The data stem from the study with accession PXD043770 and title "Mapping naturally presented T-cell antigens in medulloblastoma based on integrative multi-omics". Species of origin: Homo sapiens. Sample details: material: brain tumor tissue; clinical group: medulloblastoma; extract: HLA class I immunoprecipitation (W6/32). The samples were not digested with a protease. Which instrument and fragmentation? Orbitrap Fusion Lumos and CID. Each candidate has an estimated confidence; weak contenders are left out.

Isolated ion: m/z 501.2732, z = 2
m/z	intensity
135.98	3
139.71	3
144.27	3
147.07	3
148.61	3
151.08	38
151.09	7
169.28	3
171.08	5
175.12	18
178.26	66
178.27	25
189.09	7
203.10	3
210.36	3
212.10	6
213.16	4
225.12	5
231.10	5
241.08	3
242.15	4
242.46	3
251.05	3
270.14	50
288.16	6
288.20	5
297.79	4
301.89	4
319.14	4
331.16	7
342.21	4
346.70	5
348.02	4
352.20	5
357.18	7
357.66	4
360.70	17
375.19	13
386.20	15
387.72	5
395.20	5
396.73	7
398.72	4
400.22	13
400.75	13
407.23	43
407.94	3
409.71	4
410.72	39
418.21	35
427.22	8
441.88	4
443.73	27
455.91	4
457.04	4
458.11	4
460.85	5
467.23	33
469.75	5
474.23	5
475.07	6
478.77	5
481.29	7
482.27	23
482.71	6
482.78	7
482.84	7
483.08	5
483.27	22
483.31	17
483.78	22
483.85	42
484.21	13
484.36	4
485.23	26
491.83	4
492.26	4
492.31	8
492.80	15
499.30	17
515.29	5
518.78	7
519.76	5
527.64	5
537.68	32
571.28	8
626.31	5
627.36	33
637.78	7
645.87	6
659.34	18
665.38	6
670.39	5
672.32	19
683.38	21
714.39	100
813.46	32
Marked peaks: 175.12 is y1 +R, 288.20 is y2 +L, 499.30 is y4 +PN, 627.36 is y5 +Q, 714.39 is y6 +S, 813.46 is y7 +V, 407.23 is y7(2+), 189.09 is b2 +ST, 288.16 is b3 +V, 375.19 is b4 +S, 481.29 is y4-H2O, 482.27 is y4-NH3, 398.72 is y7-NH3(2+), 171.08 is b2-H2O, 270.14 is b3-H2O, 357.18 is b4-H2O, 485.23 is b5-H2O
Peptide: STVSQPNLR (very strong)
Modified residues: none | Calculated mass: 1000.5302 Da | Precursor mass error: +1.7 ppm | Organism: Homo sapiens | Order not shown by the fragments: S1-T2, P6-N7